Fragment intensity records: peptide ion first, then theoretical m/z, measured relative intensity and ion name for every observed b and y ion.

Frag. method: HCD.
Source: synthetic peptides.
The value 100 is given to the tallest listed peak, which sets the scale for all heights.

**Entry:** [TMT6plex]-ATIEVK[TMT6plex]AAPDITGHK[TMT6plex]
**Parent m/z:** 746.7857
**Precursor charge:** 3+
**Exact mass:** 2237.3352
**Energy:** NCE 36
#,Ion m/z,Height %,annotation
1,301.207,25,b1
2,376.276,94,y1
3,402.255,25,b2
4,498.787,6,y7++
5,513.335,19,y2
6,515.339,19,b3
7,550.858,44,b6++
8,570.356,31,y3
9,586.376,81,b7++
10,621.895,100,b8++
11,644.382,38,b4
12,671.404,31,y4
13,727.935,88,b10++
14,743.450,12,b5
15,748.453,12,y10++
16,784.488,50,y5
17,797.988,12,y11++
18,835.000,6,b12++
19,862.509,6,y12++
20,863.511,12,b13++
21,969.575,12,y14++
22,996.568,50,y7
23,1067.605,12,y8
24,1100.708,6,b6
25,1138.642,6,y9
26,1171.745,6,b7
END

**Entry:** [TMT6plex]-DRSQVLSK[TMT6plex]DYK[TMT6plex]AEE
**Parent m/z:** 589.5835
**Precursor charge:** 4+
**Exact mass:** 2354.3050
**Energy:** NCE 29
#,Ion m/z,Height %,annotation
1,148.060,6,y1
2,251.153,11,b2++
3,294.669,6,b3++
4,345.197,6,b1
5,358.698,6,b4++
6,496.624,100,b9+++
7,714.393,17,y8++
8,770.935,17,y9++
9,820.469,6,y10++
10,868.461,11,y5
END

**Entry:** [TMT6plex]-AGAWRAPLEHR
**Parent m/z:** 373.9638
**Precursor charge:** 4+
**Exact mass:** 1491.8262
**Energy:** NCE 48
#,Ion m/z,Height %,annotation
1,156.593,9,y2++
2,175.119,68,y1
3,301.207,25,b1
4,312.178,38,y2
5,358.229,54,b2
6,386.227,100,b5++
7,421.745,4,b6++
8,429.266,58,b3
9,441.220,10,y3
10,554.305,3,y4
11,615.345,20,b4
12,651.357,2,y5
13,722.394,1,y6
END

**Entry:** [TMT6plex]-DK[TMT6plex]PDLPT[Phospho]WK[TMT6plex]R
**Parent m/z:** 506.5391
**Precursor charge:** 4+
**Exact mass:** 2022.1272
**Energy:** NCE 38
#,Ion m/z,Height %,annotation
1,175.119,16,y1
2,266.692,1,y2++
3,345.197,8,b1
4,351.731,8,b2++
5,359.732,9,y3++
6,457.771,100,b4++
7,514.313,16,b5++
END

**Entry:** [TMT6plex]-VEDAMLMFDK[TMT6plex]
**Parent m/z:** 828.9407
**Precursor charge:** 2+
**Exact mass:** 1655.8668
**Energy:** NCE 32
#,Ion m/z,Height %,annotation
1,329.239,29,b1
2,376.276,100,y1
3,458.281,23,b2
4,491.303,17,y2
5,573.308,86,b3
6,638.371,27,y3
7,644.345,27,b4
8,769.412,30,y4
9,775.386,42,b5
10,882.496,24,y5
11,888.470,40,b6
12,1013.536,16,y6
13,1019.510,29,b7
14,1084.573,47,y7
15,1166.579,12,b8
16,1199.600,16,y8
17,1281.606,51,b9
18,1328.643,24,y9
END

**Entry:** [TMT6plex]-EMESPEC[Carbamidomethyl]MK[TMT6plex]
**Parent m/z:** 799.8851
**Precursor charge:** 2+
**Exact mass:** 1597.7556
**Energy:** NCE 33
#,Ion m/z,Height %,annotation
1,359.213,58,b1
2,376.276,38,y1
3,447.225,6,y5++
4,490.253,33,b2
5,507.316,15,y2
6,619.296,80,b3
7,667.347,36,y3
8,706.328,73,b4
9,796.389,6,y4
10,893.442,100,y5
11,932.423,25,b6
12,980.474,59,y6
13,1092.454,16,b7
14,1109.517,27,y7
15,1223.494,20,b8
16,1240.557,45,y8
END

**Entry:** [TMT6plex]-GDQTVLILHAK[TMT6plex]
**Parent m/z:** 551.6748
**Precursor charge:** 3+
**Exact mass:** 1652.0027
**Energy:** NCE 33
#,Ion m/z,Height %,annotation
1,292.690,66,y3++
2,349.232,18,y4++
3,376.276,41,y1
4,402.219,7,b2
5,405.774,6,y5++
6,447.313,100,y2
7,462.316,3,y6++
8,530.277,7,b3
9,584.372,88,y3
10,603.856,5,b9++
11,631.325,29,b4
12,639.374,2,b10++
13,697.456,30,y4
14,730.393,52,b5
15,810.540,9,y5
16,843.477,54,b6
17,923.624,3,y6
18,956.561,25,b7
19,1069.646,13,b8
END

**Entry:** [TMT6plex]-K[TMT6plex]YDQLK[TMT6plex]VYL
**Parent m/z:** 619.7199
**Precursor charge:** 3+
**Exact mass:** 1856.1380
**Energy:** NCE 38
#,Ion m/z,Height %,annotation
1,294.218,7,b1++
2,295.165,5,y2
3,375.749,4,b2++
4,433.263,100,b3++
5,497.292,17,b4++
6,553.834,12,b5++
7,554.334,5,y7++
8,587.428,3,b1
9,732.463,6,b6++
10,751.492,8,y4
11,781.997,2,b7++
12,864.576,3,y5
13,865.518,5,b3
14,992.634,11,y6
15,1106.661,2,b5
16,1107.661,2,y7
17,1270.724,2,y8
END

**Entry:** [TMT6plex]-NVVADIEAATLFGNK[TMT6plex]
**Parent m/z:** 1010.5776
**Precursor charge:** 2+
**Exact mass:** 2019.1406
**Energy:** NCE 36
#,Ion m/z,Height %,annotation
1,344.213,70,b1
2,376.276,34,y1
3,443.282,79,b2
4,490.319,16,y2
5,542.350,66,b3
6,547.340,49,y3
7,613.387,27,b4
8,694.409,45,y4
9,704.388,1,y11++
10,728.414,100,b5
11,807.493,23,y5
12,841.498,20,b6
13,908.540,22,y6
14,970.541,26,b7
15,979.577,18,y7
16,1041.578,17,b8
17,1050.615,19,y8
18,1112.615,14,b9
19,1179.657,13,y9
20,1213.663,7,b10
21,1292.741,10,y10
22,1326.747,2,b11
23,1407.768,5,y11
24,1478.805,7,y12
25,1577.874,3,y13
END

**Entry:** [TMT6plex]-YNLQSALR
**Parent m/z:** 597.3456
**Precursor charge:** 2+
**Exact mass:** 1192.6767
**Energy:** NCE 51
#,Ion m/z,Height %,annotation
1,175.119,68,y1
2,288.203,6,y2
3,344.211,6,y6++
4,359.240,3,y3
5,393.234,38,b1
6,446.272,6,y4
7,507.276,100,b2
8,574.331,3,y5
9,620.361,27,b3
10,687.415,3,y6
11,748.419,15,b4
12,801.458,2,y7
13,835.451,5,b5
END

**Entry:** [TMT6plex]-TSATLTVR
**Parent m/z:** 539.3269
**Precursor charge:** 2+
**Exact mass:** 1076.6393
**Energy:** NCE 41
#,Ion m/z,Height %,annotation
1,175.119,100,y1
2,274.187,11,y2
3,331.218,15,b1
4,375.235,5,y3
5,418.250,14,b2
6,488.319,6,y4
7,489.287,31,b3
8,589.367,7,y5
9,590.335,87,b4
10,660.404,9,y6
11,703.419,53,b5
12,747.436,26,y7
13,804.466,38,b6
END